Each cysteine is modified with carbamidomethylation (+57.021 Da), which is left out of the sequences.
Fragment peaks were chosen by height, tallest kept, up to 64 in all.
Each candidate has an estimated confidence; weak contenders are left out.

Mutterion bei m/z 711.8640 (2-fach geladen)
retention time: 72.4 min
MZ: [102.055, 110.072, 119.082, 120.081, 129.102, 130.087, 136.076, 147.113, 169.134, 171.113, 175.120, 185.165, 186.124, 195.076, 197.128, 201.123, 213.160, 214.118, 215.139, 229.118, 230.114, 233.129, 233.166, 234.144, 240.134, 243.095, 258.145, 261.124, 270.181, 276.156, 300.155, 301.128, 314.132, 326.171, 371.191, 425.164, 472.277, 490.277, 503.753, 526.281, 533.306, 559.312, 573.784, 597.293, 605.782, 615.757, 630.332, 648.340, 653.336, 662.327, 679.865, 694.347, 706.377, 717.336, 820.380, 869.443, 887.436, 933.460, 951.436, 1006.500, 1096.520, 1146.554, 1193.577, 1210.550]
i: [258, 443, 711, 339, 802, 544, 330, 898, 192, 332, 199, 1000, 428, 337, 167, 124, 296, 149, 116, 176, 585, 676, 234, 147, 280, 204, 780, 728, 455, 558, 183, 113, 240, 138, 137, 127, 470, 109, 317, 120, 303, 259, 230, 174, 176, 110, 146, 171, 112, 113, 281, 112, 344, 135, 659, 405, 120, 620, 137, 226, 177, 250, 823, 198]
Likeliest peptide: VIGM[+15.9949]HYFSPVEK
Certainty: 90%
Chemical formula: C66H99N15O18S | Calculated mass: 1421.7013 Da | Mass error: +8.5 ppm | Share of listed intensity explained: 56%
Explained peaks: imm(E) at 102.06, imm(H) at 110.07, imm(F) at 120.08, y1-H2O at 129.10, y1-NH3 at 130.09, imm(Y) at 136.08, y1 at 147.11, internal-PV-CO at 169.13, internal-IG at 171.11, a2 at 185.17, internal-PV at 197.13, internal-VE-CO at 201.12, b2 at 213.16, internal-VE at 229.12, y2-H2O at 258.15, b3 at 270.18, y2 at 276.16, internal-HY at 301.13, internal-PVE at 326.17, y4 at 472.28, b5-CH4SO at 490.28, y8^2 at 503.75, y5 at 559.31, y10-CH4SO^2 at 573.78, y10^2 at 605.78, b6-CH4SO at 653.34, y11^2 at 662.33, y6 at 706.38, b6 at 717.34, y7 at 869.44, b8-CH4SO at 887.44, b8 at 951.44, y8 at 1006.50, y10-CH4SO at 1146.55, y10 at 1210.55

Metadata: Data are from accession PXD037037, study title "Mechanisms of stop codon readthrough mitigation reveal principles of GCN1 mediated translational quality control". Organisms in this study: Caenorhabditis elegans and Homo sapiens. Peptides were generated by digestion with trypsin. The spectra come from Q Exactive HF, and fragmentation was by HCD.